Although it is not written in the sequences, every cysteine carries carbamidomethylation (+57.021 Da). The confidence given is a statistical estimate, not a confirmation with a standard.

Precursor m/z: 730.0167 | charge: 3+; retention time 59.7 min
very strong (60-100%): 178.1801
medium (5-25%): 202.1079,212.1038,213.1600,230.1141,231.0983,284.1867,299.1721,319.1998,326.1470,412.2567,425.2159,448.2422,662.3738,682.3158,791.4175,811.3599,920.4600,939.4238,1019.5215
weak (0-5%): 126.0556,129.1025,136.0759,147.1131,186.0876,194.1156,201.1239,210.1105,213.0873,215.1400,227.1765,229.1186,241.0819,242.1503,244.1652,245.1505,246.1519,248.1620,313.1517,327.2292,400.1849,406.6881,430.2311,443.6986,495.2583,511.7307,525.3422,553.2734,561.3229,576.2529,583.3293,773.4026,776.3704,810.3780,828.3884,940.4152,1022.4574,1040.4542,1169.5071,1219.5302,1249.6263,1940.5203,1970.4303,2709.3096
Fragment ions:
mz,ion
147.11,y1
248.16,y2
319.20,y3
448.24,y4
561.32,y5
662.37,y6
791.42,y7
920.46,y8
1019.52,y9
1249.63,y11
326.15,b3
425.22,b4
553.27,b5
682.32,b6
811.36,b7
939.42,b8
1040.45,b9
1169.51,b10
129.10,y1-H2O
430.23,y4-H2O
773.40,y7-H2O
1022.46,b9-H2O
511.73,b9-H2O(2+)
576.25,b10-H2O(2+)
Putative peptide: TSHVQEEQTEVEETIEATK (99%)
Mods: none; Molecular formula: C90H146N24O39; Monoisotopic mass: 2187.0179 Da; Mass error: +4.7 ppm; Share of listed intensity explained: 38%; Cleavages seen: 16 of 18; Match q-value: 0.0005; Source protein: Neurofilament light polypeptide (Nefl, P08551); Measured neutral mass: 2187.028 Da; Termini: one end was not made by the enzyme; Residues whose order the peaks leave open: T1-H3

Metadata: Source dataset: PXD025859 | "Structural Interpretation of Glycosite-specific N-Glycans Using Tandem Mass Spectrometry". Conditions of this sample: organism: Mus musculus; material: brain; treatment: fucosidase. Peptides were produced with trypsin as the protease. Tandem mass spectra were obtained on Orbitrap Fusion Lumos by means of HCD fragmentation.